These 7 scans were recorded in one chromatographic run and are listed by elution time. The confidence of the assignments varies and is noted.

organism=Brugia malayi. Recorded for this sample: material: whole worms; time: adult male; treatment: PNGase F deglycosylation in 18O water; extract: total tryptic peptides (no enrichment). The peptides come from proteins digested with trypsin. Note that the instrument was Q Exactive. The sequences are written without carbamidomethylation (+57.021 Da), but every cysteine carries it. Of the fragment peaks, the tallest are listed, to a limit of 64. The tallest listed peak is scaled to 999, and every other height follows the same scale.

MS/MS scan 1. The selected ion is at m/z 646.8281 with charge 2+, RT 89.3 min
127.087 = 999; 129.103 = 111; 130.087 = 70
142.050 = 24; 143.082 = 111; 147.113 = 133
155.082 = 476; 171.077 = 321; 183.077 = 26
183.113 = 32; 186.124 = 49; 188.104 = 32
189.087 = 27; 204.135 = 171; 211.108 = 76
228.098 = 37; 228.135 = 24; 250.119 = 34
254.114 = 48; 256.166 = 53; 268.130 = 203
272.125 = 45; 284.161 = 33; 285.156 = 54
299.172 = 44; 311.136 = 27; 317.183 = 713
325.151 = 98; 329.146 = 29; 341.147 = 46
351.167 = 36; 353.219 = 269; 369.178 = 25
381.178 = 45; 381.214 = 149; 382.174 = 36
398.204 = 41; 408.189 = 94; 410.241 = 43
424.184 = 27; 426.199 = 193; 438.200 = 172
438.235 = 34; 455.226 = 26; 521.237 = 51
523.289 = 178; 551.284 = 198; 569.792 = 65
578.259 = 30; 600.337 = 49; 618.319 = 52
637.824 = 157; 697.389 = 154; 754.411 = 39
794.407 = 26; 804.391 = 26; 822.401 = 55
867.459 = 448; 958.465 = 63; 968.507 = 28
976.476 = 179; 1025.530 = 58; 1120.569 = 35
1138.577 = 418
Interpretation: GPP(ox)GTP(ox)GPP(ox)GIP(ox)GK
Confidence in the match: 0.75
Neutral mass: 1291.642 Da
Peak labels: a2 (127.087), y1-H2O (129.103), y1-NH3 (130.087), int. P(ox)G-CO (143.082), y1 (147.113), b2 (155.082), int. P(ox)G (171.077), int. PP(ox)-CO (183.113), y2-H2O (186.124), y2 (204.135), int. PP(ox) (211.108), b3-H2O (250.119), int. P(ox)GT-H2O (254.114), b3 (268.130), int. P(ox)GT (272.125), int. P(ox)GI (284.161), y3-H2O (299.172), y3 (317.183), b4 (325.151), int. GTP(ox)G (329.146), int. PP(ox)GT (369.178), int. P(ox)GPP(ox) (381.178), int. PP(ox)GI (381.214), a5 (398.204), b5-H2O (408.189), b5 (426.199), int. P(ox)GPP(ox)G (438.200), b6-H2O (521.237), int. P(ox)GPP(ox)GI (551.284), y12^2 (569.792), b7-H2O (578.259), y6 (600.337), y13^2 (618.319), prec-H2O^2 (637.824), y7 (697.389), y8 (754.411), y9 (867.459), b11-H2O (958.465), y10 (968.507), b11 (976.476), y11 (1025.530), y12-H2O (1120.569), y12 (1138.577)

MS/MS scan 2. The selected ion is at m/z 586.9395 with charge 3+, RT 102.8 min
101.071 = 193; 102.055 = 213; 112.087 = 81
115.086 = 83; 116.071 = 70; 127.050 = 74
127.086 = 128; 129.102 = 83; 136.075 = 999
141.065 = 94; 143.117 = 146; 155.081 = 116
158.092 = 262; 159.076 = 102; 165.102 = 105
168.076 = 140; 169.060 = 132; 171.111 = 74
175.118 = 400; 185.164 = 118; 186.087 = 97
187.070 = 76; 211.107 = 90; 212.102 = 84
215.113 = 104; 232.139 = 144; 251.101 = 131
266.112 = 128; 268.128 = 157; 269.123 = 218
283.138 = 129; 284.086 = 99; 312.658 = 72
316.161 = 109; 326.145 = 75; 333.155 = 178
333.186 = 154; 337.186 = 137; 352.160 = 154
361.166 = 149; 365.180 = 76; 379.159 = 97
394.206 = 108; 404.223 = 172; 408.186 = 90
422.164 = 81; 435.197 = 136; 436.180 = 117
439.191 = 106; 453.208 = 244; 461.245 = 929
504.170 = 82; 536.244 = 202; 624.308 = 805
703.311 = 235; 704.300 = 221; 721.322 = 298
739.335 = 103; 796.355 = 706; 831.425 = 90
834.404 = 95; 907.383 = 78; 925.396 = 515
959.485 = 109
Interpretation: QGPP(ox)GPNGLEGDYGATGR
Confidence in the match: 0.75
Neutral mass: 1757.797 Da
Peak labels: a1 (101.071), imm(E) (102.055), imm(R-NH3) (112.087), int. GP-CO (127.086), imm(Y) (136.075), int. TG-H2O (141.065), int. GL-CO (143.117), int. GP (155.081), a2 (158.092), int. TG (159.076), b2-H2O (168.076), b2-NH3 (169.060), int. GL (171.111), y1 (175.118), b2 (186.087), int. EG (187.070), int. PP(ox) (211.107), int. PN (212.102), y2-NH3 (215.113), y2 (232.139), b3-NH3 (266.112), int. GPP(ox) (268.128), int. GPN (269.123), b3 (283.138), y6^2 (312.658), y3-NH3 (316.161), int. GPNG (326.145), y3 (333.186), y7-H2O^2 (361.166), int. PP(ox)GP (365.180), b4-NH3 (379.159), y4 (404.223), b5-H2O (435.197), b5-NH3 (436.180), int. P(ox)GPNG (439.191), b5 (453.208), y5 (461.245), int. PP(ox)GPNG (536.244), y6 (624.308), b8-H2O (703.311), b8-NH3 (704.300), b8 (721.322), y7 (739.335), y8 (796.355), b9 (834.404), y9-H2O (907.383), y9 (925.396)

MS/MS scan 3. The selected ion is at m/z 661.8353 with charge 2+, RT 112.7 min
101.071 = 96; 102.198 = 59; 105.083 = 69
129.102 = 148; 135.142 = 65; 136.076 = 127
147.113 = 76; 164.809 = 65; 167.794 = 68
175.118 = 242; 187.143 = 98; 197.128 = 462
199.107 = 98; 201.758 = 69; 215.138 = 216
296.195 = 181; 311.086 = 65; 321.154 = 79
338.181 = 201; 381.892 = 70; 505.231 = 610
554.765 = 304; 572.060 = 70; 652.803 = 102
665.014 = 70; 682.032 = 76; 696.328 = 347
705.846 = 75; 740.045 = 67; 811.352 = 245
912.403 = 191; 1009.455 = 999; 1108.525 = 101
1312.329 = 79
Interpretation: ITVPTN(deam)GATEYR
Confidence in the match: 0.99
Chemical formula: C57H91N15O21
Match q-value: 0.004
From protein: Bm16888 (Bm16888, A0A0H5SQC3)
Neutral mass: 1321.656 Da
Peak labels: imm(Y) (136.076), y1 (175.118), a2 (187.143), b2-H2O (197.128), int. PT (199.107), b2 (215.138), b3-H2O (296.195), y2-NH3 (321.154), y2 (338.181), y9^2 (505.231), y10^2 (554.765), y6 (696.328), y7 (811.352), y8 (912.403), y9 (1009.455), y10 (1108.525)

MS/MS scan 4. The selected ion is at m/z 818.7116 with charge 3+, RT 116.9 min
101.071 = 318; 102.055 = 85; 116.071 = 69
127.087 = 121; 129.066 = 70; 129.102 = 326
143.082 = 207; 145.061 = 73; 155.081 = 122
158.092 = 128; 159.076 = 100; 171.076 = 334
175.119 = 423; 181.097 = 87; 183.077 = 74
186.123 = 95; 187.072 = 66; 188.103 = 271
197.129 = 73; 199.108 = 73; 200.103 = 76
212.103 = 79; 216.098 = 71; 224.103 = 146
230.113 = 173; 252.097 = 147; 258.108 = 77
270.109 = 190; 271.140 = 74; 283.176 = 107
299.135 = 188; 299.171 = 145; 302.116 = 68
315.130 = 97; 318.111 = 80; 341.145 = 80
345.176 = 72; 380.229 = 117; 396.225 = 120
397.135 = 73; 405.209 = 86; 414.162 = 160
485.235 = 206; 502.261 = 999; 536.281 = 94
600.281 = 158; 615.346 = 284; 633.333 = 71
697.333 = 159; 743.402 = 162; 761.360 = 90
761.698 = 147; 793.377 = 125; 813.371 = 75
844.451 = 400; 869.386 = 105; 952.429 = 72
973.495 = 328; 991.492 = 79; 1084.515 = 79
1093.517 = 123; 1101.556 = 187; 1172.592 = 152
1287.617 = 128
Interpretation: DGPP(ox)GKP(ox)GMP(ox)GQDAQETQLPTER
Confidence in the match: 0.60
Other candidates: DGPPGKP(ox)GM(ox)P(ox)GQDAQETQLPTER - 0.05; DGPP(ox)GKPGM(ox)P(ox)GQDAQETQLPTER - 0.05
The fragments leave the site open.
Neutral mass: 2453.113 Da
Peak labels for the leading candidate: imm(Q) (101.071), imm(E) (102.055), int. GP-CO (127.087), int. P(ox)G-CO (143.082), a2 (145.061), int. GP (155.081), y1-NH3 (158.092), int. DA-CO (159.076), int. P(ox)G (171.076), y1 (175.119), int. PT-H2O (181.097), int. GK (186.123), int. DA (187.072), int. PT (199.108), int. AQ (200.103), int. TQ-H2O (212.103), int. TQ (230.113), b3-H2O (252.097), int. QE (258.108), b3 (270.109), int. P(ox)GQ (299.135), y5-H2O^2 (299.171), int. P(ox)GM (302.116), int. QDA (315.130), int. PP(ox)GK (396.225), y3 (405.209), int. P(ox)GQD (414.162), y4-NH3 (485.235), y4 (502.261), int. P(ox)GKP(ox)GM (600.281), y5 (615.346), y6 (743.402), y21^3 (761.360), y21^3+i (761.698), y14^2 (793.377), y7 (844.451), b9 (869.386), y8 (973.495), y9 (1101.556), y10 (1172.592), y11 (1287.617)

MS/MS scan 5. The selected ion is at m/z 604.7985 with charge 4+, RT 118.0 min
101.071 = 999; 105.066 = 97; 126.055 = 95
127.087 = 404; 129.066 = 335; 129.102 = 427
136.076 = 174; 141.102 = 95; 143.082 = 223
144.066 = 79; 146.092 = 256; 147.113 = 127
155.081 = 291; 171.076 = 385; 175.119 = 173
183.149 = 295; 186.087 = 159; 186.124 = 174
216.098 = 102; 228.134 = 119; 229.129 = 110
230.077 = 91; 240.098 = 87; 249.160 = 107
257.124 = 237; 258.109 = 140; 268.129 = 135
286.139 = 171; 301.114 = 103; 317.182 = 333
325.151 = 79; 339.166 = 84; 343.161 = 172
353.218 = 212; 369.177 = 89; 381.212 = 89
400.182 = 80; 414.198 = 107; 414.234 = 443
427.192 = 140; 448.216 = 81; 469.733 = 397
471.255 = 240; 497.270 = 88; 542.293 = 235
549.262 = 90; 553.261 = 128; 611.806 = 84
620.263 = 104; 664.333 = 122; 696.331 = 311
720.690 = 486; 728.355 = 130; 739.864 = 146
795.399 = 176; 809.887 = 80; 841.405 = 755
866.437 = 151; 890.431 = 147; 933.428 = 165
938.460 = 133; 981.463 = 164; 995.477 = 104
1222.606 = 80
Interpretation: AGQP(ox)GPIGDAGKP(ox)GSVGPP(ox)GEAGPP(ox)GK
Confidence in the match: 0.70
Neutral mass: 2415.165 Da
Peak labels: a2 (101.071), int. GP-CO (127.087), b2 (129.066), y1-H2O (129.102), int. P(ox)G-CO (143.082), y1 (147.113), int. GP (155.081), int. P(ox)G (171.076), int. GQ (186.087), y2-H2O (186.124), a3 (229.129), b3-NH3 (240.098), b3 (257.124), int. P(ox)GS (258.109), int. P(ox)GP (268.129), int. IGD (286.139), int. GDAG (301.114), y3 (317.182), int. GPP(ox)G (325.151), int. AGPP(ox) (339.166), int. P(ox)GPI (381.212), int. P(ox)GSVG (414.198), y4 (414.234), b5 (427.192), y10^2 (469.733), y5 (471.255), y6 (542.293), int. P(ox)GPIGD (553.261), y24^3 (720.690), y8 (728.355), b17^2 (739.864), y18-H2O^2 (795.399), y9 (841.405), y20^2 (890.431), y10 (938.460), y11 (995.477)

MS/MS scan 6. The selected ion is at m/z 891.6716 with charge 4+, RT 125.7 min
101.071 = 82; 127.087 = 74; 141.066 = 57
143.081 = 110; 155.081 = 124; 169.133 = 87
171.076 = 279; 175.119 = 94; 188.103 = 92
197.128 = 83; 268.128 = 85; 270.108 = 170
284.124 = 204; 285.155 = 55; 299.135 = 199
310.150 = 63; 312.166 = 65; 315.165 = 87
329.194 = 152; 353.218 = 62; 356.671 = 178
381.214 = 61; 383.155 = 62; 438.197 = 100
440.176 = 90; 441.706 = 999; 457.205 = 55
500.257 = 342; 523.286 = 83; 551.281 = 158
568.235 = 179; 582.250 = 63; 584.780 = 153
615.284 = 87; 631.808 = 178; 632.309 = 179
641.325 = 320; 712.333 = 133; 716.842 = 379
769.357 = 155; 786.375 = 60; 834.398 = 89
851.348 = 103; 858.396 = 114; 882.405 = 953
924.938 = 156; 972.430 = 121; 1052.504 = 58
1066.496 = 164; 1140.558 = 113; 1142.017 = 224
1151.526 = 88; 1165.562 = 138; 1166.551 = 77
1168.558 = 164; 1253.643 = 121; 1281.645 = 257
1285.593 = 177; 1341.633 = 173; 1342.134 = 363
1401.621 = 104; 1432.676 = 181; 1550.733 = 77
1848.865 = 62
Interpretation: GEP(ox)GRP(ox)ASSTPVLPGDP(ox)GQPGEP(ox)GPP(ox)GLP(ox)GPDGNPGR
Confidence in the match: 0.35
Neutral mass: 3562.657 Da
Peak labels: imm(Q) (101.071), int. PG-CO (127.087), int. P(ox)G-CO (143.081), int. PG (155.081), int. PV-CO (169.133), int. P(ox)G (171.076), y1 (175.119), int. PV (197.128), int. P(ox)GP (268.128), int. PGD (270.108), int. PGE (284.124), int. P(ox)GQ (299.135), y3-NH3 (312.166), y3 (329.194), y7^2 (356.671), int. PP(ox)GL (381.214), int. PGDP(ox) (383.155), int. P(ox)GPP(ox)G (438.197), int. PGDP(ox)G (440.176), y9^2 (441.706), y5 (500.257), int. P(ox)GPP(ox)GL (551.281), int. PGDP(ox)GQ (568.235), int. P(ox)GQPGE (582.250), b12^2 (584.780), y6 (615.284), y13^2 (631.808), y13^2+i (632.309), b13^2 (641.325), y7 (712.333), y15^2 (716.842), y8 (769.357), y18^2 (858.396), y9 (882.405), b19^2 (924.938), b10 (972.430), y11 (1052.504), b22^2 (1066.496), a12 (1140.558), y24^2 (1142.017), b24^2 (1151.526), y12 (1165.562), b12 (1168.558), a13 (1253.643), b13 (1281.645), b28^2 (1341.633), b28^2+i (1342.134), y15 (1432.676), b16 (1550.733), b19 (1848.865)

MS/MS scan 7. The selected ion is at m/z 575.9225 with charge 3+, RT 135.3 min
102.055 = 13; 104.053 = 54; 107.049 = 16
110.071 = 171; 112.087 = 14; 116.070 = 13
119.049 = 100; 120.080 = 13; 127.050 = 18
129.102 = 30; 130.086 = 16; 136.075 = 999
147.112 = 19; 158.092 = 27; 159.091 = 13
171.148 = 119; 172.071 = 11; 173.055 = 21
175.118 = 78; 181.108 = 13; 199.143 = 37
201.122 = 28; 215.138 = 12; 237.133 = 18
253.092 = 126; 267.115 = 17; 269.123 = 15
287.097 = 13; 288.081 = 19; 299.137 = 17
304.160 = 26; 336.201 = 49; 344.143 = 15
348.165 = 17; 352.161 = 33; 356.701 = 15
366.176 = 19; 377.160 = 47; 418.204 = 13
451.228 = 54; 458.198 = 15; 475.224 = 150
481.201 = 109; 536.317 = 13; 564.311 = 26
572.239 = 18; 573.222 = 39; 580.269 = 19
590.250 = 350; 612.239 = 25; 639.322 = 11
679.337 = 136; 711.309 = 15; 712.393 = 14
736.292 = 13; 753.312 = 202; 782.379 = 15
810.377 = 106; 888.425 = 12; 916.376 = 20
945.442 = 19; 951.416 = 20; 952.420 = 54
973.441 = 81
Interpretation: VVHDIDMYYN(deam)GNER
Confidence in the match: 0.99
Chemical formula: C74H108N20O26S
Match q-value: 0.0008
From protein: Bm7191 (Bm7191, A0A0I9NBN2)
Neutral mass: 1724.746 Da
Peak labels: imm(E) (102.055), imm(M) (104.053), imm(H) (110.071), imm(R-NH3) (112.087), imm(Y) (136.075), y1-NH3 (158.092), a2 (171.148), int. GN (172.071), int. N(deam)G (173.055), y1 (175.118), b2 (199.143), int. VH (237.133), int. HD (253.092), int. N(deam)GN (287.097), y2 (304.160), b3 (336.201), int. DID (344.143), int. VHD (352.161), int. HDI (366.176), y6^2 (377.160), y3 (418.204), b4 (451.228), y4-NH3 (458.198), y4 (475.224), int. HDID (481.201), a5 (536.317), b5 (564.311), y5-H2O (572.239), y5-NH3 (573.222), y5 (590.250), b6 (679.337), y6-NH3 (736.292), y6 (753.312), a7 (782.379), b7 (810.377), y7 (916.376), a8 (945.442), b8 (973.441)